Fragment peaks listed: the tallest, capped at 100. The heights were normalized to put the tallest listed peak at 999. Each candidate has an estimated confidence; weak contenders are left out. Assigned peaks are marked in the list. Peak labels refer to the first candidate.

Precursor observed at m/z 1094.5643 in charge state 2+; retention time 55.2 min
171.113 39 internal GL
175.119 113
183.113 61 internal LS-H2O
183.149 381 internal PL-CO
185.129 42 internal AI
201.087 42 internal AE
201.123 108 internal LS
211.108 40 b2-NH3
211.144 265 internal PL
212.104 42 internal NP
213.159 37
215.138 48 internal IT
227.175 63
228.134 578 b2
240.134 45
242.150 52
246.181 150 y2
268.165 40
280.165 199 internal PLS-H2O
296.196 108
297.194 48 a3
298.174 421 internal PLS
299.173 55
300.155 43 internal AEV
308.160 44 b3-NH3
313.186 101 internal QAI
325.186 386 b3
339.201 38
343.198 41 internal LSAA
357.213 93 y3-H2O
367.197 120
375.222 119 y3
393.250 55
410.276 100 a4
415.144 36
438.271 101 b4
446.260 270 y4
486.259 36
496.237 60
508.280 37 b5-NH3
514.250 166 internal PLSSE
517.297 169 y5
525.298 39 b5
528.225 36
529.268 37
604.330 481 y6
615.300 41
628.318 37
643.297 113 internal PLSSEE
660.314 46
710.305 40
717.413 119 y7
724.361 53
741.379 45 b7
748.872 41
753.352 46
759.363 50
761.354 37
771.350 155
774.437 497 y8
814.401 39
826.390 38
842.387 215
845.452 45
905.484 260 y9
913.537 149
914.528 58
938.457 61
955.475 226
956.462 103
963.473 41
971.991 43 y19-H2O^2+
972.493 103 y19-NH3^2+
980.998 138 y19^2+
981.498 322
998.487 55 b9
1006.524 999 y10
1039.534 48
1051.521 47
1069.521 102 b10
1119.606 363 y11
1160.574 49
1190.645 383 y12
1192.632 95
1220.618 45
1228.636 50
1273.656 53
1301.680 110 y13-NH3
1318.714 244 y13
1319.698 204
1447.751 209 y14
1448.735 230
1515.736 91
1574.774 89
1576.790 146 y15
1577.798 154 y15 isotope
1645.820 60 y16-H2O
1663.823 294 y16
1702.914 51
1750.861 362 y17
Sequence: LNPLSSEEQAITMGLSAAEVK - very high
Modifications: none | Chemical formula: C93H158N24O34S | Theoretical neutral mass: 2187.1093 Da | Cleavages seen: 18 of 20 | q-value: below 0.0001 | Stretches of unproven order: L1-N2, V20-K21

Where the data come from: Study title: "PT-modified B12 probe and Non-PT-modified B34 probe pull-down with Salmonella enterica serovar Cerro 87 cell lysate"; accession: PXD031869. Sample species: Salmonella enterica subsp. enterica serovar Cerro. Pull-down of proteins from Salmonella enterica serovar Cerro 87 lysate using biotinylated DNA probes with or without phosphorothioate (PT) modification. The design compares proteins bound to the PT-modified probe (B12) with those bound to the non-PT probe (B34), which has the same sequence. Recorded for this sample: strain: Cerro 87; material: cell lysate pull-down; medium: LB; treatment: PT-modified DNA probe B12 pull-down. Digestion was done with trypsin. The mass spectrometer used for acquisition was Q Exactive.